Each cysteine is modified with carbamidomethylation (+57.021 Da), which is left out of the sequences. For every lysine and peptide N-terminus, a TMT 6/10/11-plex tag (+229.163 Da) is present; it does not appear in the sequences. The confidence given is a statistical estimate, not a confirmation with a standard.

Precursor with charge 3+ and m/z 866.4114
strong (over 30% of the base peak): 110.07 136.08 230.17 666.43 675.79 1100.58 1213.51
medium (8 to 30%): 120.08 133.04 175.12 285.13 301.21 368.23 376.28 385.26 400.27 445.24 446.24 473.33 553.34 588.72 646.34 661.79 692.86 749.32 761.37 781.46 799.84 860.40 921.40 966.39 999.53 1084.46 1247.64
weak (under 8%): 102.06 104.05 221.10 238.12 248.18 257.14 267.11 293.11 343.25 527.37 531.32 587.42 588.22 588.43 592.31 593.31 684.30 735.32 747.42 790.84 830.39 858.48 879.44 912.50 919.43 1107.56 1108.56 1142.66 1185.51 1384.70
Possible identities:
- AVMDDCYEHFTSMDLPAPLR (confidence 0.99)
Formula: C110[13C]4H174N27[15N]O35S3; Theoretical neutral mass: 2596.1963 Da; Intensity explained: 80%; Bonds covered: 17 of 19; Species: Oceanidesulfovibrio marinus; Neutral mass: 2596.212 Da
Annotated peaks: 102.06 immonium E; 104.05 immonium M; 110.07 immonium H; 120.08 immonium F; 133.04 immonium C(cam); 136.08 immonium Y; 175.12 y1; 230.17 tag ion; 257.14 int. HF-CO; 267.11 int. EH; 285.13 int. HF; 293.11 int. YE; 301.21 b1; 368.23 y3-NH3; 385.26 y3; 400.27 b2; 531.32 b3; 553.34 y5; 646.34 b4; 666.43 y6; 675.79 b9^2; 692.86 y12^2; 749.32 b10^2; 761.37 b5; 781.46 y7; 790.84 b11-H2O^2; 799.84 b11^2; 830.39 y14-NH3^2; 860.40 p-H2O^3; 912.50 y8; 921.40 b6; 966.39 b14^2; 999.53 y9; 1084.46 b7; 1100.58 y10; 1185.51 a8; 1213.51 b8; 1247.64 y11; 1384.70 y12

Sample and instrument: The sample under study is from Oceanidesulfovibrio marinus. Sample conditions: run type: fraction series; strain: CS1; material: cells. Protease used: trypsin. Data were collected with HCD fragmentation on Q Exactive Plus.